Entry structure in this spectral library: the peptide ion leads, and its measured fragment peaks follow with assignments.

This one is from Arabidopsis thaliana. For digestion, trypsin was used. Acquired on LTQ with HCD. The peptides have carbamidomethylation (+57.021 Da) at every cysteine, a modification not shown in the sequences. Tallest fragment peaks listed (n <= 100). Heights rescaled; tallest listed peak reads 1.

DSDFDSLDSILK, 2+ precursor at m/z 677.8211
(101.071,0.112)
(102.055,0.128)
(104.053,0.070)
(110.071,0.156)
(120.081,1.000) (imm F)
(129.066,0.075)
(129.102,0.204) (y(1)-H2O)
(130.050,0.145)
(130.065,0.090)
(130.086,0.145) (y(1)-NH3)
(131.070,0.099)
(133.086,0.167)
(136.076,0.449)
(146.060,0.153)
(147.101,0.424)
(147.113,0.331) (y(1))
(149.081,0.067)
(156.077,0.160)
(157.061,0.151)
(159.091,0.402)
(171.149,0.054)
(173.128,0.315)
(174.055,0.403)
(175.071,0.610) (a(2))
(175.119,0.158)
(182.128,0.153)
(183.113,0.403)
(183.149,0.065)
(185.055,0.585) (b(2)-H2O)
(185.165,0.064)
(189.087,0.057)
(199.180,0.072)
(200.139,0.183)
(201.123,0.171)
(202.050,0.106)
(202.081,0.078)
(203.066,0.492) (b(2))
(203.121,0.219)
(207.113,0.093)
(210.123,0.066)
(216.097,0.059)
(219.174,0.100)
(226.118,0.134)
(228.097,0.110)
(228.135,0.122)
(229.117,0.068)
(229.156,0.079)
(231.116,0.164)
(235.107,0.819)
(235.143,0.208)
(242.185,0.053) (y(2)-H2O)
(249.159,0.139)
(253.130,0.075)
(260.196,0.305) (y(2))
(263.102,0.262)
(263.138,0.223)
(272.175,0.174)
(274.118,0.215)
(277.155,0.183)
(298.139,0.154) (int DSL-H2O)
(300.082,0.865) (b(3)-H2O)
(300.166,0.070)
(302.114,0.580)
(302.149,0.111)
(316.150,0.136) (int DSL)
(318.093,0.754) (b(3))
(326.170,0.060)
(350.134,0.067) (int SDF)
(360.158,0.146)
(373.281,0.081) (y(3))
(378.169,0.527)
(385.176,0.096)
(401.183,0.140)
(415.197,0.329)
(425.755,0.067)
(431.176,0.054) (int DSLD)
(437.165,0.068) (a(4))
(446.229,0.056)
(460.313,0.267) (y(4))
(465.163,0.101) (b(4))
(484.255,0.057)
(498.255,0.059)
(500.194,0.064)
(518.203,0.058)
(525.341,0.351)
(536.251,0.180)
(564.243,0.119)
(575.340,0.250) (y(5))
(586.336,0.117)
(590.852,0.053)
(613.277,0.077)
(640.905,0.055)
(688.425,0.153) (y(6))
(729.465,0.065)
(775.456,0.483) (y(7))
(850.512,0.099)
(872.480,0.060) (y(8)-H2O)
(890.482,0.735) (y(8))
(1037.550,0.312) (y(9))
(1152.576,0.194) (y(10))
Confidence in the match: 0.99

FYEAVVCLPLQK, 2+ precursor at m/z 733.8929
(101.071,0.084) (imm Q)
(110.071,0.115)
(113.060,0.040)
(114.128,0.053)
(120.081,1.000) (imm F)
(129.102,0.100) (y(1)-H2O)
(130.065,0.058)
(130.086,0.061) (y(1)-NH3)
(131.070,0.094)
(133.042,0.034) (imm C(cam))
(133.061,0.050)
(136.075,0.508) (imm Y)
(143.118,0.062) (int AV-CO)
(147.101,0.164)
(147.113,0.133) (y(1))
(149.081,0.063)
(156.076,0.241)
(159.091,0.227)
(165.102,0.245)
(171.076,0.045)
(171.113,0.060) (int AV)
(175.119,0.076)
(183.149,0.078) (int LP-CO)
(185.164,0.098)
(187.144,0.285)
(199.180,0.053)
(201.088,0.064) (int EA)
(201.124,0.075)
(202.082,0.055)
(203.127,0.066)
(211.144,0.063) (int LP)
(213.160,0.083)
(215.139,0.170)
(221.137,0.040)
(227.115,0.069)
(228.134,0.069)
(229.117,0.044)
(230.114,0.040)
(235.106,0.068)
(244.091,0.063)
(258.144,0.056) (y(2)-NH3)
(259.107,0.073)
(260.106,0.039) (int VC)
(260.196,0.056)
(261.121,0.038)
(263.101,0.061)
(268.165,0.041)
(275.170,0.074) (y(2))
(276.134,0.160)
(283.143,0.710) (a(2))
(288.202,0.037)
(293.111,0.063) (int YE)
(298.149,0.042)
(300.156,0.067) (int EAV)
(304.160,0.033)
(310.177,0.074)
(311.138,0.325) (b(2))
(339.203,0.111) (int PLQ)
(341.148,0.036)
(360.157,0.051)
(364.149,0.112) (int YEA)
(385.180,0.146)
(389.180,0.038)
(391.159,0.137)
(392.172,0.041)
(440.179,0.139) (b(3))
(444.257,0.093)
(448.221,0.064)
(474.246,0.036)
(484.253,0.143)
(485.308,0.542) (y(4))
(511.217,0.125) (b(4))
(516.217,0.047)
(518.301,0.047)
(523.289,0.057)
(583.317,0.096)
(598.388,0.095) (y(5))
(610.283,0.038) (b(5))
(716.893,0.042)
(727.450,0.056)
(758.423,0.165) (y(6))
(769.399,0.080)
(799.399,0.078)
(857.490,0.226) (y(7))
(859.313,0.066)
(877.320,0.078)
(882.420,0.044)
(912.476,0.044)
(956.563,0.119) (y(8))
(972.398,0.076)
(976.545,0.163)
(990.407,0.084)
(1027.596,0.108) (y(9))
(1034.592,0.035)
(1075.531,0.044)
(1092.553,0.052)
(1150.609,0.054)
(1156.638,0.097) (y(10))
(1190.569,0.092)
(1251.656,0.078)
Confidence in the match: 0.99

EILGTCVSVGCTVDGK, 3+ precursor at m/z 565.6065
(101.071,0.177)
(102.055,0.230) (a(1))
(104.053,0.140)
(110.071,0.623)
(116.016,0.108)
(120.081,0.464)
(129.065,0.109)
(129.102,0.656) (y(1)-H2O)
(130.086,0.246) (y(1)-NH3)
(133.043,0.300) (imm C(cam))
(136.075,0.927)
(143.117,0.101)
(147.112,0.521) (y(1))
(156.076,0.123)
(157.133,0.215)
(159.113,0.304)
(169.097,0.114)
(169.133,0.150)
(171.113,0.120)
(173.128,0.366)
(175.119,0.272)
(182.080,0.105)
(183.112,0.147)
(183.149,0.377)
(185.128,0.402)
(185.164,0.387)
(187.071,0.102)
(187.107,0.337) (y(2)-NH3)
(187.144,0.304)
(197.128,0.421)
(199.145,0.119)
(199.180,0.180)
(201.087,0.099)
(201.123,0.596)
(204.134,0.427) (y(2))
(210.086,0.106)
(211.144,0.118)
(213.159,0.198)
(215.138,0.851) (a(2))
(218.058,0.124)
(225.097,0.188)
(225.122,0.139) (b(2)-H2O)
(227.175,0.173)
(229.118,0.183)
(232.111,0.103)
(233.128,0.207)
(234.145,0.287)
(235.144,0.212)
(243.133,0.293) (b(2))
(244.131,0.105) (int SVG)
(258.144,0.251)
(261.122,0.203)
(286.139,0.861)
(301.094,0.154) (int GTC-H2O)
(312.155,0.128)
(316.150,0.109) (int TVD)
(319.106,0.195) (int GTC)
(319.160,0.395) (y(3))
(338.209,0.176) (b(3)-H2O)
(377.202,0.279)
(385.209,0.101)
(399.223,0.298)
(410.224,0.217)
(418.232,0.165) (y(4))
(428.286,0.108)
(470.262,0.136)
(471.260,0.115)
(487.192,0.107)
(496.277,0.124) (b(5)-H2O)
(498.289,0.142)
(502.276,0.910)
(514.917,0.126)
(519.280,0.354) (y(5))
(520.917,0.160)
(521.254,0.182)
(524.244,0.125)
(524.920,0.101)
(530.924,0.103)
(531.252,0.101)
(533.292,0.501)
(556.302,0.116)
(573.314,0.124)
(627.398,0.149)
(632.363,0.753)
(639.270,0.102)
(656.304,0.124) (b(6)-H2O)
(674.316,0.107) (b(6))
(679.305,0.195) (y(6))
(717.328,0.104)
(722.383,0.098)
(731.429,0.699)
(736.327,1.000) (y(7))
(786.343,0.145)
(819.443,0.412)
(835.396,0.248) (y(8))
(844.513,0.371)
(847.474,0.114)
(919.452,0.145)
(922.429,0.407) (y(9))
(1016.516,0.109) (b(10))
Confidence in the match: 0.99

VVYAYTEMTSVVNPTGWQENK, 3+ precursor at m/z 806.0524
(101.071,0.111) (imm Q)
(104.053,0.112) (imm M)
(120.081,0.183)
(129.102,0.166) (y(1)-H2O)
(130.065,0.057)
(130.086,0.083) (y(1)-NH3)
(131.070,0.103)
(133.086,0.104)
(136.075,0.644) (imm Y)
(147.101,0.287)
(147.113,0.155) (y(1))
(149.081,0.071)
(159.091,0.336) (imm W)
(169.097,0.060) (int SV-H2O)
(171.113,0.086) (int PT-CO)
(171.149,1.000) (a(2))
(186.124,0.074) (int VN-CO)
(187.109,0.077) (int SV)
(187.144,0.129)
(199.107,0.064) (int PT)
(199.144,0.759) (b(2))
(203.127,0.076)
(207.112,0.181) (int YA-CO)
(212.102,0.068) (int NP)
(214.118,0.195) (int VN)
(215.139,0.067)
(219.174,0.053)
(226.118,0.057)
(228.134,0.071)
(230.114,0.063)
(231.097,0.066) (int TE)
(233.164,0.184)
(235.107,0.275) (int YA)
(244.165,0.149)
(261.157,0.270) (y(2))
(263.138,0.064) (int VY)
(292.129,0.056)
(301.186,0.081)
(317.186,0.075)
(322.152,0.057)
(329.183,0.098)
(334.176,0.161) (int VYA)
(350.147,0.074)
(362.137,0.058) (int TEM)
(362.208,0.279) (b(3))
(372.184,0.052) (y(3)-H2O)
(390.198,0.091) (y(3))
(398.170,0.060) (int YAY)
(433.245,0.183) (b(4))
(440.213,0.137)
(465.192,0.051)
(470.240,0.057)
(478.204,0.078)
(480.232,0.400) (y(8)++)
(487.267,0.083)
(497.244,0.096)
(500.245,0.074) (y(4)-H2O)
(501.229,0.096) (y(4)-NH3)
(515.262,0.160)
(516.272,0.056)
(518.258,0.180) (y(4))
(520.225,0.078)
(537.253,0.060) (y(9)++)
(555.248,0.084)
(564.256,0.056)
(570.268,0.074) (int PTGWQ)
(596.316,0.082) (b(5))
(626.295,0.070)
(628.263,0.053)
(640.313,0.062)
(660.313,0.072)
(678.326,0.072)
(697.348,0.052) (b(6))
(699.306,0.078) (int PTGWQE)
(704.339,0.119) (y(5))
(761.355,0.348) (y(6))
(778.371,0.068)
(788.368,0.080)
(789.358,0.062)
(808.384,0.096) (b(7)-H2O)
(813.351,0.077)
(826.399,0.168) (b(7))
(862.404,0.190) (y(7))
(911.360,0.086)
(929.377,0.057)
(941.437,0.129) (y(8)-H2O)
(942.434,0.133) (y(8)-NH3)
(957.431,0.098) (b(8))
(959.455,0.970) (y(8))
(1028.445,0.070)
(1040.482,0.069) (b(9)-H2O)
(1050.521,0.079)
(1056.469,0.115) (y(9)-NH3)
(1073.498,0.416) (y(9))
(1084.469,0.074)
(1109.491,0.094) (y(19)++)
(1127.509,0.081) (b(10)-H2O)
(1172.567,0.225) (y(10))
(1183.540,0.057)
(1358.658,0.057) (y(12))
Confidence in the match: 0.99